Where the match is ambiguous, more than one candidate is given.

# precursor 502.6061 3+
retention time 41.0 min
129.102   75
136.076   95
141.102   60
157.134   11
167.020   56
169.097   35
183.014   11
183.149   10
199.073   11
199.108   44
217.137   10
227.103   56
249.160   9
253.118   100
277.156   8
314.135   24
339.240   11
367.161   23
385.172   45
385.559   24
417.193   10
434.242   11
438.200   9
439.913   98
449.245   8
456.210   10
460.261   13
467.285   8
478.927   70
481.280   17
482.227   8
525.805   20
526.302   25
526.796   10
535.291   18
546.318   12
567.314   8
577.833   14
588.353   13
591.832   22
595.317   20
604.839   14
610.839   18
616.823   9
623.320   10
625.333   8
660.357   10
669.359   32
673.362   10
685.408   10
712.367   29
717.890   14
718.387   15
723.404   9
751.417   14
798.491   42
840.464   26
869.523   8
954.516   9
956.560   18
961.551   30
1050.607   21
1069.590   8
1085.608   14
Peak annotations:
253.12	y2 +YA
625.33	y5 +KMI
712.37	y6 +S
840.46	y7 +K
1050.61	y9 +PL
525.81	y9^2
604.84	y11^2 +SA
669.36	y12^2 +E
717.89	y13^2 +P
478.93	y13^3
169.10	b2 +AP
385.17	b4 +ES
456.21	b5 +A
660.36	y12-18^2
367.16	b4-18
438.20	b5-18
141.10	a2
314.14	int. PES
339.24	int. PLK
460.26	int. SKMI
482.23	int. PESAP
685.41	int. PLKSKM
136.08	Imm-Y
718.39	y13^2 M+1
Proposed peptides:
1. APESAPLKSKMIYA: very strong, 99%
Chemical formula: C68H112N16O20S
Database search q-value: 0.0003
Neutral mass: 1504.796 Da
Order not fixed by the main ion series: P6-L7, K10-I12, Y13-A14

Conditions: The study covers Escherichia coli and Homo sapiens. Experimental condition: strain: A549; material: cells. The experiment did not involve protease digestion of the sample. Acquisition: HCD on Orbitrap Exploris 480.